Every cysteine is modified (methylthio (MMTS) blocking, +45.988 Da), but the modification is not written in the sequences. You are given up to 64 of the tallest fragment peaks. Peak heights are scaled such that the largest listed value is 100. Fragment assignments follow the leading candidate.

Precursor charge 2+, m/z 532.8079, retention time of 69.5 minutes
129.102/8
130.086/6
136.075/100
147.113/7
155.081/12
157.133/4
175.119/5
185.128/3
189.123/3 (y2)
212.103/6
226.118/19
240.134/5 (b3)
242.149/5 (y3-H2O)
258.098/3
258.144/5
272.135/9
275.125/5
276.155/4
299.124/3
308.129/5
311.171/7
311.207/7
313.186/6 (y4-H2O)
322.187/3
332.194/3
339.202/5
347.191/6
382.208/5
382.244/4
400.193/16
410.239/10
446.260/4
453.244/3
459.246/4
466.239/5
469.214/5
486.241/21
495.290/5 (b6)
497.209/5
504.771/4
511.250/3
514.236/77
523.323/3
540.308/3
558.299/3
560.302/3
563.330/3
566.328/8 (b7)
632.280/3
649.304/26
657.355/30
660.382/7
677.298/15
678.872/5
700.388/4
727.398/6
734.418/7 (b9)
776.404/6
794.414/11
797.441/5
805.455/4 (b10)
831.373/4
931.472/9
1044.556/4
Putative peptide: APAIAAAPAAAVA
Est. probability: 85%
Modified residues: none
Formula: C48H81N13O14
Monoisotopic mass: 1063.6026 Da
Error: -1.3 ppm
Explained intensity: 7%
Cleavages seen: 6 of 12
Precursor neutral mass: 1063.601 Da
Peptide ends: one end was not made by the enzyme
Order not fixed by the main ion series: A1-A3, I4-A6, P8-A9, V12-A13

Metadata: The sample under study is from Marchantia polymorpha. Proteolytic enzyme: trypsin. Fragmentation was carried out by HCD, with Orbitrap Exploris 480 as the instrument.